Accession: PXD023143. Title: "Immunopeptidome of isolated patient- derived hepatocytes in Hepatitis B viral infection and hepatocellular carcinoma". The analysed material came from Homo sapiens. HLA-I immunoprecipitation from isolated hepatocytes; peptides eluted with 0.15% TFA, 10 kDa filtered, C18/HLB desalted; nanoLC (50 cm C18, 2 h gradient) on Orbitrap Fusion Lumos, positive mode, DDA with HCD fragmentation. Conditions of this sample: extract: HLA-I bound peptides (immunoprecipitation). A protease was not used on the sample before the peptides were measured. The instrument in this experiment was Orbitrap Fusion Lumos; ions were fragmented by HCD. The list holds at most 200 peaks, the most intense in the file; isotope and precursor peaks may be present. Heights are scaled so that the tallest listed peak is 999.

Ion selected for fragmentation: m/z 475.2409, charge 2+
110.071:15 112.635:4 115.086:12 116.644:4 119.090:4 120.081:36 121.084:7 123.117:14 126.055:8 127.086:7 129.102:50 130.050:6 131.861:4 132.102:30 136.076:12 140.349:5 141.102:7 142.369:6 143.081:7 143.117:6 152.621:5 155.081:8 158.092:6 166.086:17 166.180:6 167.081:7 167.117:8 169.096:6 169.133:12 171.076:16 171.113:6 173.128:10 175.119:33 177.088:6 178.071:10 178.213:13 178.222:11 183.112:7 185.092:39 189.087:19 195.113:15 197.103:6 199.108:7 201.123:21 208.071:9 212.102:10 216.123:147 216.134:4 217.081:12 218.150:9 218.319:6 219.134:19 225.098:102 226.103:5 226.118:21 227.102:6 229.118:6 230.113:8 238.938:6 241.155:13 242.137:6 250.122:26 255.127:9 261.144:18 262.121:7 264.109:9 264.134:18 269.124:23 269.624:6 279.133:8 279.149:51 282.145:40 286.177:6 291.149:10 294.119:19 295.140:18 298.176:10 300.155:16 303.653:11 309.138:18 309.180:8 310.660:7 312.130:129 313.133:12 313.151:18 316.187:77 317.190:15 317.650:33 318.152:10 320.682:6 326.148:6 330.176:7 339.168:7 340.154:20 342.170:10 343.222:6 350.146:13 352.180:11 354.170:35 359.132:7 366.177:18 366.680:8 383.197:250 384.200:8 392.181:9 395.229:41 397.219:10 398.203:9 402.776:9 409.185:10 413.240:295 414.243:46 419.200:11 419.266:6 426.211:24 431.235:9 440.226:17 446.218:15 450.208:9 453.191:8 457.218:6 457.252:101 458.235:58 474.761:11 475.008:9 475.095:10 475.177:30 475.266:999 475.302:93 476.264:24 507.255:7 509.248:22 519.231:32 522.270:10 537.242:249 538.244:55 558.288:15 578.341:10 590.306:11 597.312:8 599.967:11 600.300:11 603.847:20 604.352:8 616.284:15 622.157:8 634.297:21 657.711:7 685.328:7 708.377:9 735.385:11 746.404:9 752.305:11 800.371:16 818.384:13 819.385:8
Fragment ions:
132.102: y1
219.134: y2
316.187: y3
413.240: y4
225.098: b2
312.130: b3
409.185: b4
537.242: b5
269.124: b5(2+)
634.297: b6
317.650: b6(2+)
366.177: b7(2+)
818.384: b8
201.123: y2-18
298.176: y3-18
395.229: y4-18
294.119: b3-18
519.231: b5-18
616.284: b6-18
309.138: b6-17(2+)
800.371: b8-18
197.103: a2
509.248: a5
167.081: internal-SP-18
167.117: internal-PP-28
185.092: internal-SP
195.113: internal-PP
226.118: internal-PQ
264.134: internal-PPS-18
282.145: internal-PPS
295.140: internal-SPQ-18
313.151: internal-SPQ
450.208: internal-HSPQ
507.255: internal-PQPPS
110.071: Imm-H
226.103: b2 iso1
269.624: b5(2+) iso1
313.133: b3 iso1
317.190: y3 iso1
318.152: b6(2+) iso1
366.680: b7(2+) iso1
414.243: y4 iso1
538.244: b5 iso1
819.385: b8 iso1
ID: SHSPQPPSL (confidence 0.99)
Elemental formula: C41H64N12O14 | Bonds covered: 7 of 8 | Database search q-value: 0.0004